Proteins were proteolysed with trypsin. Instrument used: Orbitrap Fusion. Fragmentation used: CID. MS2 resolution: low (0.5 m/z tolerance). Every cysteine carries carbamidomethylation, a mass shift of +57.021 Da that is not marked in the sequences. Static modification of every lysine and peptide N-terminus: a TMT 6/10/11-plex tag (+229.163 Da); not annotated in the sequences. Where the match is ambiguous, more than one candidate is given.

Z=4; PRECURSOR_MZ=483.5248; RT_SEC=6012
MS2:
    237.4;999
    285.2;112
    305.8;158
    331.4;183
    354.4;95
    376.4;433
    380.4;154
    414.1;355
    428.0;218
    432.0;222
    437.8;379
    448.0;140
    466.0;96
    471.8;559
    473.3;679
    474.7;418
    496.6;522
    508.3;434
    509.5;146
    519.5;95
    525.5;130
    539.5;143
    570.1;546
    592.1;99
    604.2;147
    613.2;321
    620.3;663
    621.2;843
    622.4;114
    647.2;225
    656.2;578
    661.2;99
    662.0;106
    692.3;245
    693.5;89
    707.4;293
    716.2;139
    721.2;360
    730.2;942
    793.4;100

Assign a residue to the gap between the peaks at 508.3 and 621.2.
The spacing of 112.9 matches leucine or isoleucine (L/I), whose residue mass is 113.1.

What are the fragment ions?
y1 +K at 376.4, y2 +P at 473.3, y3^2 +H at 305.8, y4 +P at 707.4, y4^2 at 354.4, y5^2 +F at 428.0, y6^2 +H at 496.6, y6^3 at 331.4, y7^2 +F at 570.1, y7^3 at 380.4, y8^2 +T at 620.3, y8^3 at 414.1, y9^2 +A at 656.2, y9^3 at 437.8, b2 +MF at 508.3, b3 +I at 621.2, b4 +A at 692.3, b5 +T at 793.4, b7^2 +FH at 539.5, b8^2 +F at 613.2, b9^2 +P at 661.2, b10^2 +H at 730.2, b11^3 +P at 519.5, b3 isotope at 622.4, b4 isotope at 693.5

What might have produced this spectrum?
1. MFIATFHFPHPK 0.99